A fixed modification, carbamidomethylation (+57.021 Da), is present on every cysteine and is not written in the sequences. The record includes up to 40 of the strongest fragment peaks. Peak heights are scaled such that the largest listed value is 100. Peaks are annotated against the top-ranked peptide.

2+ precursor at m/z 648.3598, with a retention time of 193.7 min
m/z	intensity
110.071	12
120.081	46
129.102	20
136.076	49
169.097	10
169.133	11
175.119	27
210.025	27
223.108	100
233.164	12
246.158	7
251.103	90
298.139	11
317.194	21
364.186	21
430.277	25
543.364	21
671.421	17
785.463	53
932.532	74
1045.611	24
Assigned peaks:
120.081,imm(F)
136.076,imm(Y)
175.119,y1+
223.108,a2+
246.158,y2+
251.103,b2+
317.194,y3+
364.186,b3+
430.277,y4+
543.364,y5+
671.421,y6+
785.463,y7+
932.532,y8+
1045.611,y9+
Proposed peptides:
1) SYLFNQLLAAR, firm
Molecular formula: C60H94N16O16
Explained intensity: 85%
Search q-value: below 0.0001
Protein: tRNA pseudouridine synthase D (truD, Q88MF2)
Position in protein: 202-212
Organism: Pseudomonas putida
Observed mass: 1294.705 Da
Order not shown by the fragments: S1-Y2

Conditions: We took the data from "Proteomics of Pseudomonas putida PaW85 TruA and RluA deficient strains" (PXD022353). Species of origin: Pseudomonas putida KT2440. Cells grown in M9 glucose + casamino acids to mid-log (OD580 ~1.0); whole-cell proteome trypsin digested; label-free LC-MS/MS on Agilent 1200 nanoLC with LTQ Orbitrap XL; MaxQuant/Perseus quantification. Recorded for this sample: strain: PaW85 (KT2440 isogenic); material: whole cells; genotype: rluA deletion; medium: M9 glucose + casamino acids; time: mid-log phase. Digestion was done with trypsin. Tandem mass spectra were obtained on LTQ Orbitrap XL.